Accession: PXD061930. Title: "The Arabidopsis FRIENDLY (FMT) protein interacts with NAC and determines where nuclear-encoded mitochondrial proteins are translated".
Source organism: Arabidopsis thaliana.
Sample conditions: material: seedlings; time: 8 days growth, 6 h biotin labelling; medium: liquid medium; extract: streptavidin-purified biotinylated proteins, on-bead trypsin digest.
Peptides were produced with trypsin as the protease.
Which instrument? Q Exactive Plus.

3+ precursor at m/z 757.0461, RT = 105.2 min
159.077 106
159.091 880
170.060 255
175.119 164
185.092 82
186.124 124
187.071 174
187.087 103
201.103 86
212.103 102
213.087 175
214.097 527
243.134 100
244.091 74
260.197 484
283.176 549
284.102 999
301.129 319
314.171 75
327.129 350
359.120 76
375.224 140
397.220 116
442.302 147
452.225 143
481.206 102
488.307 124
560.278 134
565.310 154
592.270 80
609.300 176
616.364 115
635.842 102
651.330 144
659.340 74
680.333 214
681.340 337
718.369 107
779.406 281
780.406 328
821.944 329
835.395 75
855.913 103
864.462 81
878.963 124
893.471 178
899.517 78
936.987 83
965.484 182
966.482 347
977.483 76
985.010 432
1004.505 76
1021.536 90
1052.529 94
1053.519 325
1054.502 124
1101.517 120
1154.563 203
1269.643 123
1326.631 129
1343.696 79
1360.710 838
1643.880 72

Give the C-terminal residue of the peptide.
Lysine, K.

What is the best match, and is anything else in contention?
{"WNPDNPGKPELQNYQIDLK": 0.99}

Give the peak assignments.
- 260.197: y2
- 375.224: y3
- 488.307: y4
- 616.364: y5
- 893.471: y7
- 1021.536: y8
- 1360.710: y11
- 821.944: y14^2
- 878.963: y15^2
- 985.010: y17^2
- 301.129: b2
- 1004.505: y8-17
- 284.102: b2-17
- 185.092: internal PD-28
- 186.124: internal GK
- 212.103: internal NP
- 213.087: internal PD
- 243.134: internal EL
- 283.176: internal PGK
- 327.129: internal NPD
- 397.220: internal NPGK
- 481.206: internal PDNPG
- 609.300: internal PDNPGK
- 159.091: Imm-W

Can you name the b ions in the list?
b2.

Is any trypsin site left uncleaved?
The peptide contains none.

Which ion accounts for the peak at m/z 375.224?
mz=375.224; ion=y3; description=the last 3 residues (DLK), charge 1+